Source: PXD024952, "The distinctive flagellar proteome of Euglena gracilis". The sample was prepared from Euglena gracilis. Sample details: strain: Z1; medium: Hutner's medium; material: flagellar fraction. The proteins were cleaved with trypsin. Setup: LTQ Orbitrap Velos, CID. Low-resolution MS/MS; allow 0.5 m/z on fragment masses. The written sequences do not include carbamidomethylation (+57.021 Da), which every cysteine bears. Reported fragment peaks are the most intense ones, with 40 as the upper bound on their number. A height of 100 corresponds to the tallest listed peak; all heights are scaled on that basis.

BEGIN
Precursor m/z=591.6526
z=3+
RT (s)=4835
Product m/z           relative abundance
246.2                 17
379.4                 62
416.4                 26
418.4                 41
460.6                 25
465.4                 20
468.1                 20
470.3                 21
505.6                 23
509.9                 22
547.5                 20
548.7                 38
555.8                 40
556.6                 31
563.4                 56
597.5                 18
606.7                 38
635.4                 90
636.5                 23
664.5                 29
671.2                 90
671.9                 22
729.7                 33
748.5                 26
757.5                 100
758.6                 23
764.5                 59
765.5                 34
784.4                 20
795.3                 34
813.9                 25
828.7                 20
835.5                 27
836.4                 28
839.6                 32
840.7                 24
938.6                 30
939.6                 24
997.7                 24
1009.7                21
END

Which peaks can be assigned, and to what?
b_15++ 757.5; y_6 635.4; y_7 764.5; y_4 418.4; y_15++ 795.3; y_7 isotope 765.5; b_8 839.6; b_9 938.6; y_8 835.5; b_15-H2O++ 748.5; b_16++ 813.9; b_10++ 505.6; y_6 isotope 636.5; b_10 1009.7; y_9++ 468.1; b_6 597.5

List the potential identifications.
1. AIGIIEELVAEGCSAIK (99%)

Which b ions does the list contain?
b6, b8, b9, b10, b15 and b16.

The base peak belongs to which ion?
What appears at m/z 757.5 is b_15++, namely the first 15 residues (AIGIIEELVAEGCSA), charge 2+.

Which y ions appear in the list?
y4, y6, y7, y8, y9 and y15.

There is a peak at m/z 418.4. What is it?
That peak, m/z 418.4, is y_4: the last 4 residues (SAIK), charge 1+.